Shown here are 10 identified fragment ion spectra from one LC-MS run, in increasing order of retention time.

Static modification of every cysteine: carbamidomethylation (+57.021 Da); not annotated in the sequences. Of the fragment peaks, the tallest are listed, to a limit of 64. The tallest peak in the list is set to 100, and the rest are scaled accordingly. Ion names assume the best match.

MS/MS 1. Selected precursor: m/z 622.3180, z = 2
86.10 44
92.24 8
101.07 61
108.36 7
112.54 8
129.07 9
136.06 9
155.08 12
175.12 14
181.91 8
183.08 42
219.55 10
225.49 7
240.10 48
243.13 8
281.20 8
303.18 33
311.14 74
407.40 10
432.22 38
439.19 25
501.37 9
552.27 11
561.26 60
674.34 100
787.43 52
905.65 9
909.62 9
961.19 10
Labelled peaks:
mz,ion
86.10,immonium L/I
101.07,immonium Q
175.12,y1
183.08,b2-H2O
243.13,int. IE
303.18,y2
311.14,b3-H2O
432.22,y3
439.19,b4-H2O
552.27,b5-H2O
561.26,y4
674.34,y5
787.43,y6
Suggested sequence: EAQQLIEEQR [firm]
Mods: none
Calculated monoisotopic mass: 1242.6204 Da

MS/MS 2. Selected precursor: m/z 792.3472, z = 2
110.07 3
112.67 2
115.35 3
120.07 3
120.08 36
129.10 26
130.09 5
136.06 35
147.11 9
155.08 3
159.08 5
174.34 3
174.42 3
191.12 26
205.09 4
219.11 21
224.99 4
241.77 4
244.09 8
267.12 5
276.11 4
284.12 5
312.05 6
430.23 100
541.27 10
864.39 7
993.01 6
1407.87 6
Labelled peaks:
mz,ion
120.08,immonium F
129.10,y1-H2O
130.09,y1-NH3
147.11,y1
155.08,int. PG
159.08,int. SA
191.12,a2
219.11,b2
244.09,int. EN
430.23,y4
541.27,y5-H2O
864.39,y8
Suggested sequence: FAEENESAFEPGEK [good]
Mods: none
Calculated monoisotopic mass: 1582.6787 Da

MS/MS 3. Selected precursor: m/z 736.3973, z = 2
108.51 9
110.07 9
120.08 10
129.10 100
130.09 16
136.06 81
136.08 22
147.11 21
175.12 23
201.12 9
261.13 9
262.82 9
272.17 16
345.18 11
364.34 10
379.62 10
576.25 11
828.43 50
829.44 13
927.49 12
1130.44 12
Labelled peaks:
mz,ion
175.12,y1
272.17,y2
345.18,b4
828.43,y9
927.49,y10
Suggested sequence: SGSIVTVGSNAAGVPR [good]
Mods: none
Calculated monoisotopic mass: 1470.7791 Da

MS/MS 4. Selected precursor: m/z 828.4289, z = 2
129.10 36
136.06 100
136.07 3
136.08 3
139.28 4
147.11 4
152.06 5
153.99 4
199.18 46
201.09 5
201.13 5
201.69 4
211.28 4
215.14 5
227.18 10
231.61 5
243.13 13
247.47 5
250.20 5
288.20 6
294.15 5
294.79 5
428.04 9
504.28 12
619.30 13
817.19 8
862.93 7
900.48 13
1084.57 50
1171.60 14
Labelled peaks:
mz,ion
199.18,a2
215.14,int. LE-CO
227.18,b2
243.13,int. LE
288.20,y2
504.28,y4
619.30,y5
900.48,y8
1084.57,y10
1171.60,y11
Suggested sequence: LLEESPSPALDSEIR [firm]
Mods: none
Calculated monoisotopic mass: 1654.8414 Da

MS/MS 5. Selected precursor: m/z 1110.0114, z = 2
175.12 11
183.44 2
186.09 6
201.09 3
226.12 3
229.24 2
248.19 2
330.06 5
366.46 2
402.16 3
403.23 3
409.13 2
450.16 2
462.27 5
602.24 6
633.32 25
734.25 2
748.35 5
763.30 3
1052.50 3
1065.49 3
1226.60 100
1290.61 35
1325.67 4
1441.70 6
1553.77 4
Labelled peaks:
mz,ion
175.12,y1
402.16,b4
403.23,y3
602.24,b6
633.32,y5
748.35,y6
1065.49,y9
1226.60,y11-CH4SO
1290.61,y11
1325.67,y12-CH4SO
Suggested sequence: ASENAEIDVPQAM[Oxidation]VDTELDR [good]
Mods: oxidation on M13
Calculated monoisotopic mass: 2218.0060 Da

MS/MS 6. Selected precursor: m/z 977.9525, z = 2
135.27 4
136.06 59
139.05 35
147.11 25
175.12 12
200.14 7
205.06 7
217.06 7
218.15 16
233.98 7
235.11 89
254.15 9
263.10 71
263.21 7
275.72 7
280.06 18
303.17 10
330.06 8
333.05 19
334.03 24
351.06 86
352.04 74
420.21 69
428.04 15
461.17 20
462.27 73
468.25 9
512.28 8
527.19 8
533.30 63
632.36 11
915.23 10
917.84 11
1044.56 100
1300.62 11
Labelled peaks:
mz,ion
147.11,y1
205.06,int. GM[Oxidation]
235.11,a2
263.10,b2
420.21,y4
461.17,b4-H2O
533.30,y5
632.36,y6
1044.56,y10
Suggested sequence: DFESLGM[Oxidation]DPDTVVLSGEK [good]
Mods: oxidation on M7
Calculated monoisotopic mass: 1953.8877 Da

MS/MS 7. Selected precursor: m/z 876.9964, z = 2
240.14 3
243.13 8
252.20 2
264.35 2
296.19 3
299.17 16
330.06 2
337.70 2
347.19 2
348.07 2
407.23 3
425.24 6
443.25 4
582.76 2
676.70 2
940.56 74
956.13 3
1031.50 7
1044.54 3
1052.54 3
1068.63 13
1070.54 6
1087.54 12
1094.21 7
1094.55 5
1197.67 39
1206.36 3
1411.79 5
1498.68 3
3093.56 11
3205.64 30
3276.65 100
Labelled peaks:
mz,ion
243.13,b2
425.24,b4-H2O
443.25,b4
940.56,y9
1068.63,y10
1197.67,y11
1411.79,y13
Suggested sequence: EIVTIEQPGSIVLQAR [good]
Mods: none
Calculated monoisotopic mass: 1751.9781 Da

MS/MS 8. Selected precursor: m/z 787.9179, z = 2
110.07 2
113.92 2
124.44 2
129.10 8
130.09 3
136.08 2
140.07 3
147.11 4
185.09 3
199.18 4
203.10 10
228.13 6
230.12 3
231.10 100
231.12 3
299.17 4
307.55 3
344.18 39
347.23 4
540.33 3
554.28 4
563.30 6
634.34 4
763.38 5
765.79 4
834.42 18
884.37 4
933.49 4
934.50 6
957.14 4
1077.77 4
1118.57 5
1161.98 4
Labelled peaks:
mz,ion
129.10,y1-H2O
130.09,y1-NH3
147.11,y1
203.10,a2
228.13,int. IN
231.10,b2
299.17,int. INA
344.18,b3
347.23,y3
554.28,b5-NH3
563.30,y5
634.34,y6
763.38,y7
834.42,y8
933.49,y9
1118.57,y11
Suggested sequence: TELINAVAEASELSK [firm]
Mods: none
Calculated monoisotopic mass: 1573.8199 Da

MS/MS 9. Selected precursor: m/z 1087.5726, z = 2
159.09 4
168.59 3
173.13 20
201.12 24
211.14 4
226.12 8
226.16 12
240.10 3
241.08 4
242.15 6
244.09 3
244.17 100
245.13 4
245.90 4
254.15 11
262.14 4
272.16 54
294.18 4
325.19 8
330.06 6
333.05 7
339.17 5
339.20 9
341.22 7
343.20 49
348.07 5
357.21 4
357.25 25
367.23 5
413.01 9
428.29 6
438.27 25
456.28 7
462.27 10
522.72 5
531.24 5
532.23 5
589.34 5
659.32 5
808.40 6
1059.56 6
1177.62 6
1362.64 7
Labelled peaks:
mz,ion
173.13,a2
201.12,b2
211.14,int. IP
226.16,y2-H2O
242.15,int. VAA
244.09,int. EN
244.17,y2
254.15,b3-H2O
272.16,b3
325.19,b4-H2O
343.20,b4
357.25,y3
428.29,a5
438.27,b5-H2O
456.28,b5
Suggested sequence: TVAAILENYQQEDGSVVIPK [good]
Mods: none
Calculated monoisotopic mass: 2173.1267 Da

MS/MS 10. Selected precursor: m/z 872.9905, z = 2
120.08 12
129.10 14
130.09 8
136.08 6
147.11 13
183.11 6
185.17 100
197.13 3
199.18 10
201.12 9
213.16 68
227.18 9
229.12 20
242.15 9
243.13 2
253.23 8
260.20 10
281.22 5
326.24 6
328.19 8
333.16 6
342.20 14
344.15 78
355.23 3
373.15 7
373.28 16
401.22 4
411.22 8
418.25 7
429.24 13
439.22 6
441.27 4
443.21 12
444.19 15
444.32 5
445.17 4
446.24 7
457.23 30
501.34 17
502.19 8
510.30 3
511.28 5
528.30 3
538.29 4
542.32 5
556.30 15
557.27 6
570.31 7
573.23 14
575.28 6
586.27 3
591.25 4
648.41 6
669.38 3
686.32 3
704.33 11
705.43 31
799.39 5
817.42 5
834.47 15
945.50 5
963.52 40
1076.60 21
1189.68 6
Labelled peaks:
mz,ion
120.08,immonium F
129.10,y1-H2O
130.09,y1-NH3
147.11,y1
185.17,a2
199.18,int. LI-CO
201.12,int. LD-CO
213.16,b2
227.18,int. LI
229.12,int. LD
242.15,int. GAL
243.13,int. IE
260.20,y2
326.24,b3
328.19,int. VLD
333.16,int. GFGA
342.20,int. DLI
344.15,int. LDD
355.23,int. GALI
373.28,y3
441.27,b4
443.21,int. VLDD
444.32,y4
457.23,int. LDDL
501.34,y5
528.30,a5
538.29,b5-H2O
556.30,b5
648.41,y6
669.38,b6
705.43,y7
834.47,y8
945.50,y9-H2O
963.52,y9
1076.60,y10
1189.68,y11
Suggested sequence: IVLDDLIEEGFGALIK [firm]
Mods: none
Calculated monoisotopic mass: 1743.9659 Da

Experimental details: Proteomics-type runs of Bacillus samples. The sample: organism: Bacillus sp. For digestion, trypsin was used.